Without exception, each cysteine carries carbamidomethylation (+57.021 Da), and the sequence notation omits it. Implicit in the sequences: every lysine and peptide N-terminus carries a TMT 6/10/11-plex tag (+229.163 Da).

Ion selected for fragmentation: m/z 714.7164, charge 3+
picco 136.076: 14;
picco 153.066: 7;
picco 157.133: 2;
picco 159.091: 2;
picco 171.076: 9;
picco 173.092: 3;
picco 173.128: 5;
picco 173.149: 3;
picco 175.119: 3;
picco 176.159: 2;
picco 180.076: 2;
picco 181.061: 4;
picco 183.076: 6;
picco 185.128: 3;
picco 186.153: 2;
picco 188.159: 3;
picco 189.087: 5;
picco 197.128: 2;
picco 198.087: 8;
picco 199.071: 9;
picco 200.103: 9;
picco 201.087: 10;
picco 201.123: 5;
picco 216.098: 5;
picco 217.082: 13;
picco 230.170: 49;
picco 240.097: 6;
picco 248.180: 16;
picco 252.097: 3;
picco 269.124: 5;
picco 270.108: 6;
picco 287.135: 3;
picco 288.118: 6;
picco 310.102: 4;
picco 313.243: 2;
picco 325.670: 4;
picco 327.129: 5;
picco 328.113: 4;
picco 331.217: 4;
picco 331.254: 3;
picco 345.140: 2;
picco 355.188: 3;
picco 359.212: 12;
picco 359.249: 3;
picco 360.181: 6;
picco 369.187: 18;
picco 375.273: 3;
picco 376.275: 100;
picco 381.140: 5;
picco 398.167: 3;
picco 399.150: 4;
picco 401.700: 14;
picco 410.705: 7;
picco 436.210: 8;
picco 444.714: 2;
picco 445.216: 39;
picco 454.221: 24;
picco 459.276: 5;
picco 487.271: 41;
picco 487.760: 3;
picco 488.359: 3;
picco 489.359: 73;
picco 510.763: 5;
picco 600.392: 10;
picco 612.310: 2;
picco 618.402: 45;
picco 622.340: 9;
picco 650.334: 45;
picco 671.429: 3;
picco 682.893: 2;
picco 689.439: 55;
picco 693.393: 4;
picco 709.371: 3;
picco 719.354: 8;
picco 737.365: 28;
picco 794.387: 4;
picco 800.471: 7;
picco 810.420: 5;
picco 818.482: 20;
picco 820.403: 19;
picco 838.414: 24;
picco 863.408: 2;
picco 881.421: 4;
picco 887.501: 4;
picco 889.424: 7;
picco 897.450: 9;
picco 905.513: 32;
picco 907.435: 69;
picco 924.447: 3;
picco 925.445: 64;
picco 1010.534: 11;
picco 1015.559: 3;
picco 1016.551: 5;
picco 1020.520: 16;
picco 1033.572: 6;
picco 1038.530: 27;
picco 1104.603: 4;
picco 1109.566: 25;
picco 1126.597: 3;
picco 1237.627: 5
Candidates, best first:
- EQYSTSLAQSEAELK (0.99)
Modifications: only the fixed ones; Molecular formula: C87[13C]8H154N20[15N]2O33; Calculated mass: 2141.1258 Da
Assigned peaks: Imm-Y at 136.076; internal-LA-CO at 157.133; internal-ST-H2O at 171.076; internal-EA-CO at 173.092; internal-SL-CO at 173.128; internal-EA-H2O at 183.076; internal-LA at 185.128; internal-ST at 189.087; internal-QS-H2O at 198.087; internal-SE-H2O at 199.071; internal-AQ at 200.103; internal-EA at 201.087; internal-SL at 201.123; internal-QS at 216.098; internal-SE at 217.082; whole tag at 230.170; internal-AQS-H2O at 269.124; internal-SEA-H2O at 270.108; internal-AQS at 287.135; internal-SEA at 288.118; internal-QSE-H2O at 327.129; a1 at 331.217; internal-QSE at 345.140; b1 at 359.212; y1-NH3 at 359.249; y1 at 376.275; a2 at 459.276; b2 at 487.271; y2 at 489.359; y3-H2O at 600.392; y3 at 618.402; a3 at 622.340; b3 at 650.334; y4-H2O at 671.429; y4 at 689.439; a4 at 709.371; b4-H2O at 719.354; b4 at 737.365; y5-H2O at 800.471; a5 at 810.420; y5 at 818.482; b5-H2O at 820.403; b5 at 838.414; y6-H2O at 887.501; a6 at 897.450; y6 at 905.513; b6-H2O at 907.435; b6 at 925.445; a7 at 1010.534; y7-H2O at 1015.559; y7-NH3 at 1016.551; b7-H2O at 1020.520; y7 at 1033.572; b7 at 1038.530; y8 at 1104.603; b8 at 1109.566; b9 at 1237.627

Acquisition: The sample under study is from Homo sapiens. Experimental condition: material: lung tissue; clinical group: never-smoker lung adenocarcinoma without EGFR or ALK alteration; extract: tryptic peptides, high-pH reversed-phase fraction, global proteome; fraction: 21. Peptides were generated by digestion with trypsin. The fragmentation method was HCD, and the measurements were made on Q Exactive.